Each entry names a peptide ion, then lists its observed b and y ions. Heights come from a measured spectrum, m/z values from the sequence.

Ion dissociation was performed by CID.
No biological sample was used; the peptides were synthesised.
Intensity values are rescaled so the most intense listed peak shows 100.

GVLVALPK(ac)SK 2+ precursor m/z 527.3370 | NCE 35
157.097 1 <b2>
234.145 2 <y2>
270.181 31 <b3>
369.250 39 <b4>
392.750 2 <y7++>
404.250 1 <y3>
440.287 40 <b5>
449.292 44 <y8++>
454.284 3 <b9++>
498.826 15 <y9++>
501.303 86 <y4>
553.371 64 <b6>
614.387 54 <y5>
685.424 100 <y6>
784.493 34 <y7>
820.529 3 <b8>
897.577 5 <y8>
907.561 5 <b9>

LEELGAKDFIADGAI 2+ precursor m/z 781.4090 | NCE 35
243.134 4 <b2>
260.160 3 <y3>
371.211 2 <b7++>
372.177 7 <b3>
375.187 3 <y4>
428.724 2 <b8++>
446.225 12 <y5>
485.261 7 <b4>
539.282 2 <y11++>
542.282 4 <b5>
559.309 9 <y6>
594.319 6 <b11++>
595.824 7 <y12++>
613.319 19 <b6>
651.832 18 <b12++>
660.346 7 <y13++>
680.343 52 <b13++>
706.377 30 <y7>
715.862 100 <b14++>
724.867 14 <y14++>
741.414 16 <b7>
821.404 3 <y8>
856.441 9 <b8>
949.499 9 <y9>
1003.509 16 <b9>
1020.536 6 <y10>
1077.557 15 <y11>
1116.594 47 <b10>
1187.631 29 <b11>
1190.642 7 <y12>
1302.658 23 <b12>
1319.684 4 <y13>
1359.679 4 <b13>
1430.716 6 <b14>

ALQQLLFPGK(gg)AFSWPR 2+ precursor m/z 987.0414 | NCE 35
313.187 1 <b3>
458.251 5 <y3>
531.778 1 <y8++>
545.283 5 <y4>
554.330 10 <b5>
580.304 3 <y9++>
653.838 1 <y10++>
667.414 10 <b6>
692.352 6 <y5>
710.380 3 <y11++>
714.904 2 <b12++>
758.420 4 <b13++>
763.389 8 <y6>
766.922 3 <y12++>
814.482 23 <b7>
830.952 4 <y13++>
851.459 8 <b14++>
894.981 3 <y14++>
899.986 4 <b15++>
911.535 3 <b8>
968.556 25 <b9>
1005.526 3 <y7>
1062.548 3 <y8>
1159.601 100 <y9>
1210.694 3 <b10>
1281.731 3 <b11>
1306.669 45 <y10>
1419.753 16 <y11>
1428.800 1 <b12>
1515.832 3 <b13>
1532.837 4 <y12>
1701.911 4 <b14>

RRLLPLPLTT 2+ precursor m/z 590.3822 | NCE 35
221.113 8 <y2>
313.210 6 <b2>
318.719 5 <b5++>
375.261 21 <b6++>
423.787 43 <b7++>
426.294 4 <b3>
431.250 25 <y4>
480.329 68 <b8++>
530.853 68 <b9++>
539.378 100 <b4>
544.334 2 <y5>
636.430 2 <b5>
641.387 9 <y6>
749.514 34 <b6>
754.471 6 <y7>
846.567 1 <b7>
959.651 4 <b8>
1023.656 2 <y9>

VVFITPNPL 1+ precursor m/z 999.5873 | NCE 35
343.198 2 <y3>
346.213 2 <b3>
440.250 100 <y4>
459.297 4 <b4>
541.298 25 <y5>
560.344 28 <b5>
654.382 15 <y6>
657.397 4 <b6>
771.440 35 <b7>
801.451 24 <y7>
868.493 6 <b8>

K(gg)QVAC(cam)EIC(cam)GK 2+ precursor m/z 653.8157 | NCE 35
204.134 4 <y2>
364.165 26 <y3>
371.204 20 <b2>
470.272 43 <b3>
477.249 17 <y4>
541.309 17 <b4>
606.292 13 <y5>
701.340 7 <b5>
766.322 35 <y6>
830.383 11 <b6>
837.359 86 <y7>
936.428 100 <y8>
943.467 23 <b7>
1064.486 7 <y9>
1103.497 13 <b8>
1160.519 4 <b9>

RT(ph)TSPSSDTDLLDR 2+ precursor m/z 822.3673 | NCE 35
290.146 3 <y2>
338.122 24 <b2>
403.230 7 <y3>
516.314 100 <y4>
526.202 21 <b4>
603.286 1 <y11++>
623.255 6 <b5>
631.341 7 <y5>
677.798 1 <b12++>
710.287 2 <b6>
732.389 77 <y6>
735.311 1 <b13++>
744.317 4 <y13++>
797.319 4 <b7>
847.416 5 <y7>
912.346 35 <b8>
934.448 7 <y8>
1013.394 3 <b9>
1021.480 11 <y9>
1118.532 89 <y10>
1128.421 35 <b10>
1205.564 22 <y11>
1241.505 5 <b11>
1306.612 40 <y12>
1354.589 5 <b12>
1469.616 24 <b13>
1487.626 3 <y13>

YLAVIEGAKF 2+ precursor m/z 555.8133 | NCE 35
166.086 12 <y1>
277.155 48 <b2>
294.181 18 <y2>
348.192 20 <b3>
365.218 2 <y3>
417.740 2 <y8++>
422.240 16 <y4>
447.260 32 <b4>
473.274 21 <b9++>
474.282 5 <y9++>
560.344 7 <b5>
664.366 46 <y6>
689.387 13 <b6>
746.408 2 <b7>
763.435 29 <y7>
817.445 46 <b8>
834.472 100 <y8>
945.540 67 <b9>
947.556 4 <y9>

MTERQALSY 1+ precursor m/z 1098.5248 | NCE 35
362.138 3 <b3>
518.239 35 <b4>
581.293 3 <y5>
646.298 11 <b5>
717.335 12 <b6>
737.394 100 <y6>
830.419 22 <b7>
866.437 8 <y7>
917.451 42 <b8>
967.484 4 <y8>

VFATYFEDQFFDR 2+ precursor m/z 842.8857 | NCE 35
247.144 3 <b2>
290.146 6 <y2>
318.181 10 <b3>
419.229 10 <b4>
437.214 19 <y3>
582.292 26 <b5>
584.283 29 <y4>
633.775 10 <y9++>
684.299 13 <y10++>
712.341 32 <y5>
719.817 45 <y11++>
729.361 35 <b6>
793.352 16 <y12++>
827.368 45 <y6>
858.403 6 <b7>
956.411 48 <y7>
973.430 10 <b8>
1101.489 13 <b9>
1103.479 100 <y8>
1248.557 10 <b10>
1266.543 39 <y9>
1367.590 23 <y10>
1395.626 6 <b11>
1438.627 16 <y11>

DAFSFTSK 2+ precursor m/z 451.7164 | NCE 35
187.071 33 <b2>
234.145 3 <y2>
334.140 20 <b3>
335.193 9 <y3>
358.684 24 <y6++>
394.203 3 <y7++>
421.172 8 <b4>
482.261 13 <y4>
569.293 65 <y5>
669.288 2 <b6>
716.361 100 <y6>

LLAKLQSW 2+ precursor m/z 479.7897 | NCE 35
205.097 12 <y1>
227.175 34 <b2>
292.129 22 <y2>
298.213 3 <b3>
420.188 2 <y3>
423.248 5 <y7++>
426.307 2 <b4>
533.272 3 <y4>
539.392 3 <b5>
661.367 7 <y5>
667.450 24 <b6>
732.404 100 <y6>
754.482 20 <b7>
845.488 4 <y7>